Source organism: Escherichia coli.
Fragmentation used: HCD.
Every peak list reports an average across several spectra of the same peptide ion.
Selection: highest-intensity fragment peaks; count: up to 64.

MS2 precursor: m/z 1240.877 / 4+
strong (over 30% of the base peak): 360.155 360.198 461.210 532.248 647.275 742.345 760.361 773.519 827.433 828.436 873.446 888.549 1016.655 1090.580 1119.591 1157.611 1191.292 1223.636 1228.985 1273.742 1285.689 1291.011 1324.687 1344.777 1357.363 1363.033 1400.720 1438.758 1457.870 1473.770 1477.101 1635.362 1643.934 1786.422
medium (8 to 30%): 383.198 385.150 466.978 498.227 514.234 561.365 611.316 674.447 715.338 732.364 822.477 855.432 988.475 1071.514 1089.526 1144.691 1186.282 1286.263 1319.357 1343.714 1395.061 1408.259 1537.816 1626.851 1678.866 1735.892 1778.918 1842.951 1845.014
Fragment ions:
- 561.37: y5
- 674.45: y6
- 773.52: y7
- 888.55: y8
- 1016.66: y9
- 1144.69: y10
- 1273.74: y11
- 1344.78: y12
- 1457.87: y13
- 1643.93: y14
- 822.48: y14++
- 1635.36: y28++
- 1090.58: y28+++
- 1678.87: y29++
- 1119.59: y29+++
- 1438.76: y37+++
- 1477.10: y38+++
- 461.21: b4
- 532.25: b5
- 647.28: b6
- 760.36: b7
- 873.45: b8
- 988.48: b9
- 1089.53: b10
- 1626.85: y28-NH3++
- 514.23: b5-H2O
- 742.35: b7-H2O
- 855.43: b8-H2O
- 1071.51: b10-H2O
- 732.36: a7
Sequence: MLDTADLLDTWLTN[Deamidated]SPVQMEDEQREALSLWLAEQKDVLSTILK
Certainty: 0.95
Modifications: deamidation on N14 | Matched intensity: 51% | Bonds covered: 19 of 42 | Residues the ladder does not order: M1-T4, W11-N14, P16-L29, S39-K43